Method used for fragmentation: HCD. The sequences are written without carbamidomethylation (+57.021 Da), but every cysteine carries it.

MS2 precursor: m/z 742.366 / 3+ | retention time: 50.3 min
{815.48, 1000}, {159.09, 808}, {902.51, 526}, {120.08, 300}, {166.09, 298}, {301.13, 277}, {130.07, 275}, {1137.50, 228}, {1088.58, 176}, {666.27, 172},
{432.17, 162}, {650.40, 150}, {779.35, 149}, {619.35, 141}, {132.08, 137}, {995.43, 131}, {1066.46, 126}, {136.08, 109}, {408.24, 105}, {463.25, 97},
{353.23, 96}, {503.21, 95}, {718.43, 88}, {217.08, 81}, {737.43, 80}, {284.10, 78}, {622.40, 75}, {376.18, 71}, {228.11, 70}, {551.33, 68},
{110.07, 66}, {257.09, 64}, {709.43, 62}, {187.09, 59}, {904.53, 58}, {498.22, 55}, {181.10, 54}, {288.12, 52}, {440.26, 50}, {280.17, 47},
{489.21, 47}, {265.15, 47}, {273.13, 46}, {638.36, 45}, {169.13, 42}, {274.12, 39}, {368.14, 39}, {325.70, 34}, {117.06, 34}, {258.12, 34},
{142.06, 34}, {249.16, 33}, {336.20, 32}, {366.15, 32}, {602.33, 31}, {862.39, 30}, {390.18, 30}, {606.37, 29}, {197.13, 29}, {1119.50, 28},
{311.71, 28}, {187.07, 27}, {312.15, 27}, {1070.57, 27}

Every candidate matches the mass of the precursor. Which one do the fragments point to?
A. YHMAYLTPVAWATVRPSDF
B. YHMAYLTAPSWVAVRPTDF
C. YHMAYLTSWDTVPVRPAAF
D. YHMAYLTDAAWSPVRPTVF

YHMAYLTDAAWSPVRPTVF (D). Looking at matched b and y ions, we get 8 for A, 7 for B, 7 for C and 19 for D.

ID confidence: 99%
Peak labels:
815.48	y7
159.09	immonium W
902.51	y8
120.08	immonium F
166.09	y1
301.13	b2
1137.50	b10
1088.58	y9
666.27	b5
432.17	b3
650.40	internal PVRPTV
779.35	b6
619.35	y5
995.43	b8
1066.46	b9
136.08	immonium Y
408.24	y7²⁺
463.25	y4
353.23	internal PVR
503.21	b4
718.43	y6
217.08	internal TD
110.07	immonium H
498.22	b8²⁺
288.12	internal TDA
440.26	internal SPVR
489.21	b8-H2O²⁺
265.15	y2
273.13	a2
169.13	internal PV-CO
274.12	internal WS
258.12	internal AW
142.06	b2-H2O²⁺
366.15	internal MAY
602.33	y5-NH3
862.39	b7-H2O
390.18	b6²⁺
197.13	internal PV
1119.50	b10-H2O
187.07	internal DA
1070.57	y9-H2O